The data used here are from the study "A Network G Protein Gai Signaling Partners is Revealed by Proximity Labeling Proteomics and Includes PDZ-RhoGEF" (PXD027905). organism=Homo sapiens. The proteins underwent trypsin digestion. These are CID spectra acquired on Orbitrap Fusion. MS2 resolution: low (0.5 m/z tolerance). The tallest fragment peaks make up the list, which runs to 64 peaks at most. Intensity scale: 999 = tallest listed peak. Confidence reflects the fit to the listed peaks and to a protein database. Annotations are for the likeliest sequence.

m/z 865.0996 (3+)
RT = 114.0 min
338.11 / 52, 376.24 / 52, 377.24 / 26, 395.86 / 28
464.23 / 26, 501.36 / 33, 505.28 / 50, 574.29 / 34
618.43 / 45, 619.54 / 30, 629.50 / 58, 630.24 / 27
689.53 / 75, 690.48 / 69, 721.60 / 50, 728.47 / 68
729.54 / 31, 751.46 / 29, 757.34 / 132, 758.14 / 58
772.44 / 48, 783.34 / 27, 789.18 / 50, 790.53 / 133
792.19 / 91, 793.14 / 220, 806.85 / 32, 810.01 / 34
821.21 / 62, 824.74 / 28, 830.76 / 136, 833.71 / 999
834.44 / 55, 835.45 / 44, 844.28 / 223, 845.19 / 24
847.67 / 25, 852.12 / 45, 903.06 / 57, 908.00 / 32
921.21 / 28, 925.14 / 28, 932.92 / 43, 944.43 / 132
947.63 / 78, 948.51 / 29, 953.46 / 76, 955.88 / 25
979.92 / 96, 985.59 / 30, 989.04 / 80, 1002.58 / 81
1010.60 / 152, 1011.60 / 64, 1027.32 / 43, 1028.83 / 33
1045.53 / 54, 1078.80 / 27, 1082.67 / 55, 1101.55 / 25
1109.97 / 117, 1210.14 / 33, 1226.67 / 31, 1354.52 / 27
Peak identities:
1010.60: y7 or b6
790.53: y5
757.34: b10++
1109.97: b17++
792.19: b11++ or y12++
689.53: y4
376.24: y1
505.28: y2
721.60: b9++
618.43: y3
First choice: [TMT6plex]-MQQYTEHFM[Oxidation]AAGYTAIEK[TMT6plex]
Match confidence: 85%
Alternatives: [TMT6plex]-M[Oxidation]QQYTEHFMAAGYTAIEK[TMT6plex] (10%)
These differ only in where the modification sits.
Elemental formula: C110[13C]8H179N25[15N]2O34S2
Monoisotopic mass: 2592.2758 Da
Explained intensity: 19%
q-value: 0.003
Protein's organism: Homo sapiens